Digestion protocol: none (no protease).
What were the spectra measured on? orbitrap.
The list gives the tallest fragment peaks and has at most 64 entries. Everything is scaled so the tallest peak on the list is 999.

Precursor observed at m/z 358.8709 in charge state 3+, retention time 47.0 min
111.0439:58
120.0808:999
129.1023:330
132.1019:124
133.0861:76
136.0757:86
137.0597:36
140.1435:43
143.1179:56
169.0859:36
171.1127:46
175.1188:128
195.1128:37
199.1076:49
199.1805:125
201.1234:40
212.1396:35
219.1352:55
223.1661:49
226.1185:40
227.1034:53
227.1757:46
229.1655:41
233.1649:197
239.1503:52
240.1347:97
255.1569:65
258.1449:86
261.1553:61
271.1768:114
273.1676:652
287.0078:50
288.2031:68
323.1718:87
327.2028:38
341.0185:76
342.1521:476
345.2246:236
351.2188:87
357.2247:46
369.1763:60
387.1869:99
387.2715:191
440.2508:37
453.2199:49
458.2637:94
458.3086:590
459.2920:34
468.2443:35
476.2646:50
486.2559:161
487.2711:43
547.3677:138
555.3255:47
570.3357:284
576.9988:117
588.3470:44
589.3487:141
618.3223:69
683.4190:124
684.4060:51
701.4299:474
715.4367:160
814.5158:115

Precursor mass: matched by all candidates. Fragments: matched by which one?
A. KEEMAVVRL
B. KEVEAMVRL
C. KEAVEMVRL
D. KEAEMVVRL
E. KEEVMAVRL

Result: E, KEEVMAVRL. Matched b and y ion counts: 5 for A, 6 for B, 4 for C, 4 for D and 8 for E.

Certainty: 0.99
Interpreted peaks:
m/z 132.1019: y1
m/z 240.1347: b2-H2O
m/z 258.1449: b2
m/z 271.1768: y2-NH3
m/z 288.2031: y2
m/z 369.1763: b3-H2O
m/z 387.1869: b3
m/z 387.2715: y3
m/z 458.2637: a4
m/z 458.3086: y4
m/z 468.2443: b4-H2O
m/z 486.2559: b4
m/z 589.3487: y5